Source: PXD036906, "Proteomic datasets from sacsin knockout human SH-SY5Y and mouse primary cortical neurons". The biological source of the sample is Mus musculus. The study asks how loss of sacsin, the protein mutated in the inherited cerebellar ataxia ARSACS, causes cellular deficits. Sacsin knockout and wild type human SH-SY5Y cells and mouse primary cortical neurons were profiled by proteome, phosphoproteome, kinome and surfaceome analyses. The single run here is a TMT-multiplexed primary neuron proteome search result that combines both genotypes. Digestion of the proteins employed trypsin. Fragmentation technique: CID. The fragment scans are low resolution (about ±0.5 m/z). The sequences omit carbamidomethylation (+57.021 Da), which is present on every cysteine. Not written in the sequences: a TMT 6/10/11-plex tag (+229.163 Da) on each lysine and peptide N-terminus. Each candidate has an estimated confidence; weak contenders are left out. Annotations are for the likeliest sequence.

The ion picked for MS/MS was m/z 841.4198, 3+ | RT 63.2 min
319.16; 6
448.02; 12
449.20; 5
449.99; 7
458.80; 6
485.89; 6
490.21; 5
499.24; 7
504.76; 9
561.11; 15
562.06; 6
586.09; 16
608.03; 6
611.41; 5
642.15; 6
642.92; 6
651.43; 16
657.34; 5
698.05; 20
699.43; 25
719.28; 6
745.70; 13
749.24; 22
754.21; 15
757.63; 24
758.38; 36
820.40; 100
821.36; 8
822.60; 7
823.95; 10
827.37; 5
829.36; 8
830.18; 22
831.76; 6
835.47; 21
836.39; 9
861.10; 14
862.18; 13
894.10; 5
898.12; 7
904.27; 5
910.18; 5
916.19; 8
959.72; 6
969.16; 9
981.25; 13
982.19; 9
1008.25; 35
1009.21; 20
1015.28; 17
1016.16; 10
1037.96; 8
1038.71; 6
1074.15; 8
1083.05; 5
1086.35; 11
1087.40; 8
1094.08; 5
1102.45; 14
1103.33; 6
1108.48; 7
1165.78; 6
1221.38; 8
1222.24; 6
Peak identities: 448.02: y4, 561.11: y5 +I, 698.05: y6 +H, 861.10: y7 +Y, 1008.25: y8 +F, 504.76: y8 2+, 1221.38: y10 +NV, 754.21: y13 2+ +ANT, 969.16: y17 2+, 586.09: b3 +QLD, 829.36: b5 +EN, 916.19: b6 +S, 1015.28: b7 +V, 1086.35: b8 +A, 651.43: b10 2+ +NT, 758.38: b12 2+ +NV, 981.25: b15 2+ +FYH, 1037.96: b16 2+ +I, 1102.45: b17 2+ +E, 959.72: y17-H2O 2+, 642.15: b10-H2O 2+, 835.47: precursor-H2O 3+, 562.06: y5 isotope, 1009.21: y8 isotope, 1016.16: b7 isotope, 1087.40: b8 isotope, 1222.24: y10 isotope
Match: QLDENSVANTNVFYHIEGSR, probability 0.99
Mods: only the fixed ones; Monoisotopic mass: 2521.2400 Da; Mass error: -1.0 ppm; Backbone bonds with an ion: 12 of 19; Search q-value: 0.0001; Source protein: Phosphatidylinositol 3,4,5-trisphosphate-dependent Rac exchanger 1 protein (Prex1, Q69ZK0); Organism: Mus musculus; Order not fixed by the main ion series: Q1-D3, E4-N5, N9-T10, N11-V12, G18-R20